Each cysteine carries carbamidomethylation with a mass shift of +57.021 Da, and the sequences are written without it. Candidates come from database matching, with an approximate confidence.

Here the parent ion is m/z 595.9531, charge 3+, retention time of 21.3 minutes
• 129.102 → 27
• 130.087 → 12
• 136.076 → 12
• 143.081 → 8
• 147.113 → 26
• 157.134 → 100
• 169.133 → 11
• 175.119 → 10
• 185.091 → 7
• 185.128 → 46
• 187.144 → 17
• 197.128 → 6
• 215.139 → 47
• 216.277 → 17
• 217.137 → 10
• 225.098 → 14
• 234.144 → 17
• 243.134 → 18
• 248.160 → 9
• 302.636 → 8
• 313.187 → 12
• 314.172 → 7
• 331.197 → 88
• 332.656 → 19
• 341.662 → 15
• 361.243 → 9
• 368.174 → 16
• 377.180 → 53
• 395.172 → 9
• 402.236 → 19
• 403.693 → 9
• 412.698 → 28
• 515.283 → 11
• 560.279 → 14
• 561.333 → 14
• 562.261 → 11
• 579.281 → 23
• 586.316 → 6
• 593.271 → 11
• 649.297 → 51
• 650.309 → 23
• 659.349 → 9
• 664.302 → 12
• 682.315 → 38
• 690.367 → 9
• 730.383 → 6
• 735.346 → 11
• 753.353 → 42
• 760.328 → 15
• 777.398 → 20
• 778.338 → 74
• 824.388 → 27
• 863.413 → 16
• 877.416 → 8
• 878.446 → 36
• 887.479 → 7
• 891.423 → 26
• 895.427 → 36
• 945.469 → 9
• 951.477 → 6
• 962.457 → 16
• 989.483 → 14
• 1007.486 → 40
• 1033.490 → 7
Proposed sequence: SHSTPTAAAAIESCAPSK
Est. probability: 99%
Runners-up: n/a
Modified residues: only the fixed ones; Calculated mass: 1784.8363 Da; Intensity explained: 75%; Bonds covered: 12 of 17; Protein: 3'(2'),5'-bisphosphate nucleotidase 1 (A0A068Y375); Protein positions: 219-236; Organism: Echinococcus multilocularis; Measured neutral mass: 1784.837 Da; Order not shown by the fragments: S1-H2, S3-A7
Annotated peaks:
y(1)-H2O 129.102
y(1)-NH3 130.087
AA internal 143.081
y(1) 147.113
AI-CO internal 157.134
PS internal 185.091
AI internal 185.128
IE-CO internal 215.139
b(2) 225.098
y(2) 234.144
IE internal 243.134
y(3)-H2O 313.187
y(3)-NH3 314.172
y(3) 331.197
b(7)-H2O²⁺ 332.656
b(7)²⁺ 341.662
b(8)-H2O²⁺ 368.174
b(8)²⁺ 377.180
y(4) 402.236
b(9)-H2O²⁺ 403.693
b(9)²⁺ 412.698
b(12)-H2O²⁺ 560.279
y(5) 562.261
y(12)-H2O²⁺ 579.281
b(6)-H2O 593.271
y(6) 649.297
b(7)-H2O 664.302
b(7) 682.315
b(8)-H2O 735.346
b(8) 753.353
y(7)-H2O 760.328
y(7) 778.338
b(9) 824.388
b(10)-H2O 877.416
y(8) 891.423
b(10) 895.427
y(9) 962.457
y(10) 1033.490

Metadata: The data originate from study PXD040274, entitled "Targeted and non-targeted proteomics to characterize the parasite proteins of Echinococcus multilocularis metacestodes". Source organism: Echinococcus multilocularis. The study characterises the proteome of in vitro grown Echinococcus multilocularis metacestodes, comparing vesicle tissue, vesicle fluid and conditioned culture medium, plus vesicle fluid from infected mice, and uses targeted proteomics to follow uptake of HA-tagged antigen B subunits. Digestion was done with trypsin. Fragmentation used: HCD.